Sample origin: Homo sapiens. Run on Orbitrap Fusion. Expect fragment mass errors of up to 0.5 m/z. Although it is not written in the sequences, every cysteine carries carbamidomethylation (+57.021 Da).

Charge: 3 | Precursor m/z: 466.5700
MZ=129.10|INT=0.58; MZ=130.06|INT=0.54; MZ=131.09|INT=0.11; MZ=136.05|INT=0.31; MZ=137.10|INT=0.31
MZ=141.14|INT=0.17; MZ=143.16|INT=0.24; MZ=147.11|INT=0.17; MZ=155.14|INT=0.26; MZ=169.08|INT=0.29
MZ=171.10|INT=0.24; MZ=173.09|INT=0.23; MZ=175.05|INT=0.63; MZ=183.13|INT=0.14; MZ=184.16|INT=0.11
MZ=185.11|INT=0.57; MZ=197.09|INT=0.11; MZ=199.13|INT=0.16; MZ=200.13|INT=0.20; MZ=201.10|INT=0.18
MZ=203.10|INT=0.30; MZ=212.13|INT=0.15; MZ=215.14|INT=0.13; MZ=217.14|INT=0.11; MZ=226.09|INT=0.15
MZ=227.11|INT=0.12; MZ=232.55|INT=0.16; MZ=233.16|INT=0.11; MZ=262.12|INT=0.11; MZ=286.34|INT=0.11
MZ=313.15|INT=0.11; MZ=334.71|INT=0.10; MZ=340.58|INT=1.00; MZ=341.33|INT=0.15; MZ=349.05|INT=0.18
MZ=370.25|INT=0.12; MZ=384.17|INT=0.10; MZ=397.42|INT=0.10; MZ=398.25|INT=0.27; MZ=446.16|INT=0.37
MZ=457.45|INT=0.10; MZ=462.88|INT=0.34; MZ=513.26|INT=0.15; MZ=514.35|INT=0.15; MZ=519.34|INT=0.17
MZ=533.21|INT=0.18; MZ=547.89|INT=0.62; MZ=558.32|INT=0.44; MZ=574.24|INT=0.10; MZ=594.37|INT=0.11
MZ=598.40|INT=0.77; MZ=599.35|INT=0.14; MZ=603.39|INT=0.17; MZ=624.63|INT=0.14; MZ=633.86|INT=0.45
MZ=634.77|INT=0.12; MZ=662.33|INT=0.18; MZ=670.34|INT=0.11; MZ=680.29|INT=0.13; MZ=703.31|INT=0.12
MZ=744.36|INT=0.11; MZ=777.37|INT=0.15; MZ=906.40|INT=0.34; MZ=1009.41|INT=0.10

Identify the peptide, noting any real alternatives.
MATGIEDSELR[Label:13C(6)15N(4)]R[Label:13C(6)15N(4)]
Match confidence: very high, 99%
Alternative assignments: none found

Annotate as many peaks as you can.
a2 175.05
y1 185.11
b2 203.10
y6++ 398.25
y3-H2O or a5 446.16
y7++ 462.88
y8++ 519.34
y9++ 547.89
y10++ 598.40
b6 603.39
y11++ 633.86
y5-H2O 662.33
y5 680.29

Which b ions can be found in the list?
b2 and b6.

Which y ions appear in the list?
y1, y5, y6, y7, y8, y9, y10 and y11.

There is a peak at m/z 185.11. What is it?
What appears at m/z 185.11 is y1, namely the last residue (R), charge 1+.